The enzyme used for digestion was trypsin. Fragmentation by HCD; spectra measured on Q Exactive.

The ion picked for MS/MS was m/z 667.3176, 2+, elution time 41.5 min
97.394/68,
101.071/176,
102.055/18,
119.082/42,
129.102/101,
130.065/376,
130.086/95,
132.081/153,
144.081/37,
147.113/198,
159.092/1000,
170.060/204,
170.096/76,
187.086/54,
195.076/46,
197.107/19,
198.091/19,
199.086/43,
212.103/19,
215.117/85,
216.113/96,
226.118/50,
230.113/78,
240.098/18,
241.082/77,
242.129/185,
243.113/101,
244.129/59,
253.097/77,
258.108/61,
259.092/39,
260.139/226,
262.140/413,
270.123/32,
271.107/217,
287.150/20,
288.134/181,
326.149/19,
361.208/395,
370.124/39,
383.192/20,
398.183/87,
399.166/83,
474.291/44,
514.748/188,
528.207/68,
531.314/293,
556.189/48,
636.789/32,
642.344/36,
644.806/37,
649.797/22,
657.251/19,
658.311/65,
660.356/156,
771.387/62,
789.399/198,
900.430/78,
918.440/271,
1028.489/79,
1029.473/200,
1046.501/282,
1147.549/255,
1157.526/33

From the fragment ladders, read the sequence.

The neutral mass calculated from the precursor m/z 667.3176 and charge 2+ is 1332.621 Da.

y-ion ladder, read starting at the C-terminus, from H2O plus a proton (19.018):
y1 147.113: +128.095 = K
y2 262.140: +115.027 = D
y3 361.208: +99.068 = V
y4 474.291: +113.083 = L/I
y5 531.314: +57.023 = G
y6 660.356: +129.042 = E
y7 789.399: +129.043 = E
y8 918.440: +129.041 = E
y9 1046.501: +128.061 = Q
y10 1147.549: +101.048 = T
Remainder from the last y ion to MH+: 186.08 = W

The peptide comes out as WTQEEEGIVDK, calculated mass 1332.620 Da. Caveat: nothing in these steps tells L from I.

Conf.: almost certain, 99%
Annotated peaks: 159.092 imm(W), 262.140 y2, 361.208 y3, 531.314 y5, 1046.501 y9, 918.440 y8, 1147.549 y10, 260.139 a2, 1029.473 y9-NH3, 147.113 y1, 789.399 y7, 514.748 y9-H2O++, 288.134 b2, 101.071 imm(Q), 660.356 y6, 129.102 y1-H2O, 130.086 y1-NH3, 398.183 b3-H2O, 399.166 b3-NH3, 1028.489 y9-H2O, 900.430 y8-H2O, 230.113 int TQ, 241.082 int EE-H2O, 528.207 b4-NH3, 658.311 precursor-H2O++, 771.387 y7-H2O, 258.108 int QE, 244.129 y2-H2O, 474.291 y4, 259.092 int EE, 642.344 y6-H2O, 270.123 b2-H2O, 657.251 b5-NH3, 212.103 int TQ-H2O, 240.098 int QE-H2O, 102.055 imm(E)